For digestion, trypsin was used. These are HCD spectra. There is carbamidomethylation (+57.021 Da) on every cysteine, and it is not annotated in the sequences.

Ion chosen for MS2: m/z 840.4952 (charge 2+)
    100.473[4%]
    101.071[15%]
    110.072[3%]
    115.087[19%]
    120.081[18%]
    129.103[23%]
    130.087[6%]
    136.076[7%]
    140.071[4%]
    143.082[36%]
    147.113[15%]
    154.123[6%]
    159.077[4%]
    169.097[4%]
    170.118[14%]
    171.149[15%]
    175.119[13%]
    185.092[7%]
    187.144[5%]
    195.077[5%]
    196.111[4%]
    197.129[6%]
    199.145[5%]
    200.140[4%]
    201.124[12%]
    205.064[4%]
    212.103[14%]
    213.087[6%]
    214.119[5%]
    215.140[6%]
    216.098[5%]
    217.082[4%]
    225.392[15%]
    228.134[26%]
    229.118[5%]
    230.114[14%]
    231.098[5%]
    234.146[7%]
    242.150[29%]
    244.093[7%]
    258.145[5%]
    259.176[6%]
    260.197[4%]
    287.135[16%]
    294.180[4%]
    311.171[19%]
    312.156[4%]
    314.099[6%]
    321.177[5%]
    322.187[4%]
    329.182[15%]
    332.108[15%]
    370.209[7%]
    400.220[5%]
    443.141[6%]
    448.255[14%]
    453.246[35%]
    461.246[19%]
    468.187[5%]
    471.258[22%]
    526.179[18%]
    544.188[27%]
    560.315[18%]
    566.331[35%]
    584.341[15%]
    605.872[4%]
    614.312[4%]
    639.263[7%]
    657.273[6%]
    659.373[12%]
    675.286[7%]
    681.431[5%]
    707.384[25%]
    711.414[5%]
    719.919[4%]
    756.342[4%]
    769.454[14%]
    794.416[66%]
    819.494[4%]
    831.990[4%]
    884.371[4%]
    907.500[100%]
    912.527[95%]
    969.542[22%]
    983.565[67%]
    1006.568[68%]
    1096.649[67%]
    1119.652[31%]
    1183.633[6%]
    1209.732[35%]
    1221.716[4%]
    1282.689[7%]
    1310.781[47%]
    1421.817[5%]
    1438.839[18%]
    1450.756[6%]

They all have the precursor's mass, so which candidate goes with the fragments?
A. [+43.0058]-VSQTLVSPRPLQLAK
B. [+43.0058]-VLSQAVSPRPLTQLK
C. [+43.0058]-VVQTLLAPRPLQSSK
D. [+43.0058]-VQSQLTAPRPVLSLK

Answer C: [+43.0058]-VVQTLLAPRPLQSSK. The number of matched b and y ions is 5 for A, 6 for B, 17 for C and 4 for D.

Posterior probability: 90%
Assigned peaks: 147.113 y1, 234.146 y2, 321.177 y3, 659.373 y6, 912.527 y8, 983.565 y9, 1096.649 y10, 1209.732 y11, 1310.781 y12, 1438.839 y13, 719.919 y13++, 769.454 y14++, 143.082 b1, 242.150 b2, 370.209 b3, 471.258 b4, 584.341 b5, 129.103 y1-H2O, 130.087 y1-NH3, 448.255 y8-NH3++, 1421.817 y13-NH3, 711.414 y13-NH3++, 453.246 b4-H2O, 566.331 b5-H2O, 115.087 a1, 169.097 internal AP, 187.144 internal TL-CO, 197.129 internal TL-H2O, 200.140 internal VQ-CO, 212.103 internal QT-H2O, 215.140 internal TL, 216.098 internal QS, 228.134 internal VQ, 230.114 internal QT, 311.171 internal VQT-H2O, 329.182 internal VQT, 101.071 immonium Q